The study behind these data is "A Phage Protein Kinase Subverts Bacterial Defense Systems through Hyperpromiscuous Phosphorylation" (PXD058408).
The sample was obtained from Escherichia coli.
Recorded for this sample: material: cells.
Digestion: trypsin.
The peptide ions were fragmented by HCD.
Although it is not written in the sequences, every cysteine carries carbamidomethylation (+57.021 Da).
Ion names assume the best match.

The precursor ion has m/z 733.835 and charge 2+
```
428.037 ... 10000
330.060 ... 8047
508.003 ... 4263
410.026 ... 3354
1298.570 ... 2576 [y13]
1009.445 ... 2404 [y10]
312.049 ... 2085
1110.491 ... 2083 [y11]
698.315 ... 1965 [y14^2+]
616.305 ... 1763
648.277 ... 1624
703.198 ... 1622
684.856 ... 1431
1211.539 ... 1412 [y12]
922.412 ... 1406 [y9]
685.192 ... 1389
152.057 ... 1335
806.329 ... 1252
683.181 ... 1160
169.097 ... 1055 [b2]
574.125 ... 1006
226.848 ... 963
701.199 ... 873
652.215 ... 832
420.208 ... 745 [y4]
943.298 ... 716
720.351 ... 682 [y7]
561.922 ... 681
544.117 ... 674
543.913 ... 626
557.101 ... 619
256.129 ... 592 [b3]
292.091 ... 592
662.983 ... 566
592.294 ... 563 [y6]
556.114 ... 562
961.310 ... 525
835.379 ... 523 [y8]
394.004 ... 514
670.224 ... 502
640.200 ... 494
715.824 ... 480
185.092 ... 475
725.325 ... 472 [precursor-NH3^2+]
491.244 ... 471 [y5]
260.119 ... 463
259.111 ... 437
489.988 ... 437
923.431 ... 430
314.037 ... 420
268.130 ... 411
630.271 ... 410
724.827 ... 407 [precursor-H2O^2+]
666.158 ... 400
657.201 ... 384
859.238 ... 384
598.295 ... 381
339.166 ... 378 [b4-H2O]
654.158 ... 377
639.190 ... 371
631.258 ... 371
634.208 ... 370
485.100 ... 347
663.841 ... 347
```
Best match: APSTTSSDQTASGEK
Chance of being right: 99%
PTMs: none
Monoisotopic mass: 1465.6532 Da
Explained intensity: 23%
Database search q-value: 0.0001
From protein: Cell division protein DamX (damX, Q8X826)
Residues: 126-140
Species: Escherichia coli
Order not fixed by the main ion series: S12-K15